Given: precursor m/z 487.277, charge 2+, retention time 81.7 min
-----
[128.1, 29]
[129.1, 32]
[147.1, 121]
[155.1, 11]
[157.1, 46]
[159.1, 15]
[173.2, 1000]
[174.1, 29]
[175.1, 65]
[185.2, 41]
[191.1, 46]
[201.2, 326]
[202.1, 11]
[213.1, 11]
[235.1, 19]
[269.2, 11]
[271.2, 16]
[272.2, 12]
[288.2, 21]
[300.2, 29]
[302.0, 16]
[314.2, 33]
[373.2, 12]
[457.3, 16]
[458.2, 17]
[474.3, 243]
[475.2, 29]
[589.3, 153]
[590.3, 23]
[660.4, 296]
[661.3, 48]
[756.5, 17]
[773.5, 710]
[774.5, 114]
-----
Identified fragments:
y1	175.1
y2	288.2
y3	474.3
y4	589.3
y5	660.4
y6	773.5
b2	201.2
b3	314.2
y1-H2O	157.1
a2	173.2
imm W	159.1
y3 iso1	475.2
y4 iso1	590.3
y5 iso1	661.3
y6 iso1	774.5
Peptide call: TVLADWLR
Assignment confidence: high, 99%
PTMs: none
Intensity explained: 86%

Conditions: Organisms in this study: Rhizobium sp. Leaf68 and Sphingomonas sp. Leaf257. Digestion was done with trypsin. Acquisition details: instrument Orbitrap Fusion, fragmentation HCD. Fragment m/z values are accurate only to about 0.5.